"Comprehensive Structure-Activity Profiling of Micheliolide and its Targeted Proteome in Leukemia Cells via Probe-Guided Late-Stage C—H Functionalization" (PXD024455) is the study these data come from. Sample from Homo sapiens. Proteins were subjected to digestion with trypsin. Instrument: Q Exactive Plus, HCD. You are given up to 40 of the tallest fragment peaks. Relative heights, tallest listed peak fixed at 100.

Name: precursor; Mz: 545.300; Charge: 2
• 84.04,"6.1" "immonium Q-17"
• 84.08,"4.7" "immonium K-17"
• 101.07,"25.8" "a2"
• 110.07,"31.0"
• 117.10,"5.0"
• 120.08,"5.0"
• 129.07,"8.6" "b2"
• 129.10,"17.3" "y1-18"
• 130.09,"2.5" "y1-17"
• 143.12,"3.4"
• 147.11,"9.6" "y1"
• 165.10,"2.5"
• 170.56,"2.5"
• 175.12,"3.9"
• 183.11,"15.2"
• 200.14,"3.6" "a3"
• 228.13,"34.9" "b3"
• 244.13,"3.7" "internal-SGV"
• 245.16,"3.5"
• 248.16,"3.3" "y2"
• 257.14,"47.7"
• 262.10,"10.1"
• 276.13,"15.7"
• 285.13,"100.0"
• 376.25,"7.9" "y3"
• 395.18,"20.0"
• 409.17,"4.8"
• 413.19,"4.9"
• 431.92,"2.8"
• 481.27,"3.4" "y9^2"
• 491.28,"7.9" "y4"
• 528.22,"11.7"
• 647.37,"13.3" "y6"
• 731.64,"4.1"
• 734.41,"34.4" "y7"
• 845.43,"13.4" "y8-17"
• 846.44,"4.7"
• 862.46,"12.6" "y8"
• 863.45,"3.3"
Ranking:
  GAVQSGVDKTK, probability 0.99
Calculated mass: 1088.5826 Da | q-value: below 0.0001 | Protein: Perilipin-3 (PLIN3, O60664) | Measured neutral mass: 1088.585 Da | Order not fixed by the main ion series: G1-A2, G6-V7